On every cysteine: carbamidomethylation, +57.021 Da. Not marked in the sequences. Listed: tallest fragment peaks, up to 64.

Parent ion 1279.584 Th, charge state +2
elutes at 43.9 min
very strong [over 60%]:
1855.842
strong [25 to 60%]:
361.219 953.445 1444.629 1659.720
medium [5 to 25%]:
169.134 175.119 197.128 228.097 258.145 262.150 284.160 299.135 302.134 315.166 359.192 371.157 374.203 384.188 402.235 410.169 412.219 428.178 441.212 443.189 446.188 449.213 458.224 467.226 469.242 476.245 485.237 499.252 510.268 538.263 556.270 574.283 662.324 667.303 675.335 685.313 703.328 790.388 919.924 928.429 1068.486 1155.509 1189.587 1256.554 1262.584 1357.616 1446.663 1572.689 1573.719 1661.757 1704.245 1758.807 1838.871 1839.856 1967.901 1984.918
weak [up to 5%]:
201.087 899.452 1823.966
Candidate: SGIGSTAEPVSQSTTSDYQWDVSR (confidence 99%)
Modified residues: none | Molecular formula: C107H164N30O43 | Calculated monoisotopic mass: 2557.1569 Da | Share of listed intensity explained: 72% | Protein's organism: Homo sapiens
Assigned peaks:
mz,ion
169.13,PV-CO internal
175.12,y1
197.13,PV internal
201.09,AE internal
258.15,b3
262.15,y2
284.16,PVS internal
302.13,TAE internal
315.17,b4
359.19,IGST internal
361.22,y3
384.19,b5-H2O
412.22,PVSQ internal
476.25,y4
485.24,b6-H2O
499.25,PVSQS internal
556.27,b7-H2O
574.28,b7
662.32,y5
675.34,a8
685.31,b8-H2O
703.33,b8
790.39,y6
899.45,b10
919.92,y16-NH3++
928.43,y16++
953.45,y7
1068.49,y8
1155.51,y9
1256.55,y10
1357.62,y11
1444.63,y12
1572.69,y13
1659.72,y14
1758.81,y15
1855.84,y16

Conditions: The sample was taken from Homo sapiens. Spectra were acquired by HCD fragmentation.